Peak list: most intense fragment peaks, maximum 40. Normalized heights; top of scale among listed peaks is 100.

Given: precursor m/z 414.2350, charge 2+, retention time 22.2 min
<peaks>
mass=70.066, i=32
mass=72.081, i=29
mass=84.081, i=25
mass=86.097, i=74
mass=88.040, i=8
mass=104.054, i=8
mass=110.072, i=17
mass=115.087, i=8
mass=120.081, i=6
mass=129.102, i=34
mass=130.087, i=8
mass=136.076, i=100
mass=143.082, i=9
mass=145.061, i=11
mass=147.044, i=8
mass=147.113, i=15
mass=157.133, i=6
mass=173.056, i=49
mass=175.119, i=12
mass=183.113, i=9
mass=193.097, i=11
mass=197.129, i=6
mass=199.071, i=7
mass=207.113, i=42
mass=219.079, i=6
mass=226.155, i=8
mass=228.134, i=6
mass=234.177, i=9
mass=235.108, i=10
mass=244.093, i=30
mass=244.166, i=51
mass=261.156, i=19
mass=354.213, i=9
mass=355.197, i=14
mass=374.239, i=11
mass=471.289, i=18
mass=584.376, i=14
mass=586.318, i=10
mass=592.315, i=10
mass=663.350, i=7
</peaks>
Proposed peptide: DGALVQPK
Confidence in the match: confident, 99%
Mods: none
Monoisotopic mass: 826.4549 Da
Precursor mass error: +0.7 ppm
Explained intensity: 58%
Backbone bonds with an ion: 5 of 7
Protein match: Ryanodine receptor 1 (Ryr1, E9PZQ0)
Position in protein: 2483-2490
Ion assignments: 70.066 -> imm. P; 72.081 -> imm. V; 84.081 -> imm. K-17; 86.097 -> imm. L/I; 88.040 -> a1; 129.102 -> y1-18; 130.087 -> y1-17; 145.061 -> a2; 147.113 -> y1; 173.056 -> b2; 226.155 -> y2-18; 228.134 -> int VQ; 244.093 -> b3; 244.166 -> y2; 354.213 -> y3-18; 355.197 -> y3-17; 471.289 -> y4; 584.376 -> y5; 663.350 -> b7-18

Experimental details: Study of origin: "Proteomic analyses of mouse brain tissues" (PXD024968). Sample from Mus musculus. Digest: trypsin. Instrument: Q Exactive HF, HCD.